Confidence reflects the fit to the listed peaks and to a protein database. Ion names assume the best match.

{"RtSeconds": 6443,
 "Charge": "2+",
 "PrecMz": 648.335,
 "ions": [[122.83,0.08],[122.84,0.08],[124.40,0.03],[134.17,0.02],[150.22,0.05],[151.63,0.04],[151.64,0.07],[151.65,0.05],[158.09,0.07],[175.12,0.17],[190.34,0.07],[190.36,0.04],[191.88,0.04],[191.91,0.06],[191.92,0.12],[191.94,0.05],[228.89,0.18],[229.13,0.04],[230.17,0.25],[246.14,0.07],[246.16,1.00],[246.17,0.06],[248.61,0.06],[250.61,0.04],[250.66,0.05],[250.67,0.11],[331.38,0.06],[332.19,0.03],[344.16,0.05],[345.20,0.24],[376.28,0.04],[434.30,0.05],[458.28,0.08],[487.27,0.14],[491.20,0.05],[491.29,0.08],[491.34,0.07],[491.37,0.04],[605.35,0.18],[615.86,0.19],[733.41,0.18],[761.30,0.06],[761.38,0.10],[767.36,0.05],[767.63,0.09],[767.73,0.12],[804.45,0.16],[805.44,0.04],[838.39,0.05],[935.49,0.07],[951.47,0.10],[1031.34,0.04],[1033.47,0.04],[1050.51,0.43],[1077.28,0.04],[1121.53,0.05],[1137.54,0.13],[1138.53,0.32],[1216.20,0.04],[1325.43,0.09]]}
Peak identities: 175.12 [y1], 246.16 [y2], 838.39 [y7], 951.47 [y8], 345.20 [b1], 458.28 [b2], 605.35 [b3], 733.41 [b4], 804.45 [b5], 935.49 [b6], 1050.51 [b7], 158.09 [y1-NH3], 229.13 [y2-NH3], 344.16 [y3-NH3], 230.17 [tag ion]
Top hit: [TMT6plex]-DLFQAMDAR (99%)
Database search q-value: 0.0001; Neutral mass: 1294.655 Da; Order not fixed by the main ion series: none

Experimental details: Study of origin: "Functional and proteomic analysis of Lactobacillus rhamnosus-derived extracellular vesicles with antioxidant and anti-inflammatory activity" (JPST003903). Species: Lacticaseibacillus rhamnosus. Conditions of this sample: strain: BS-Pro-8 (KCTC 15876BP); material: bacterial vesicles (extracellular vesicles and cell-derived vesicles, pooled); method: TMT 6-plex, nano-LC C18, Orbitrap Exploris 480; tmt channels: extracellular vesicles and cell-derived vesicles. Proteolysis: trypsin. Fragmentation by HCD.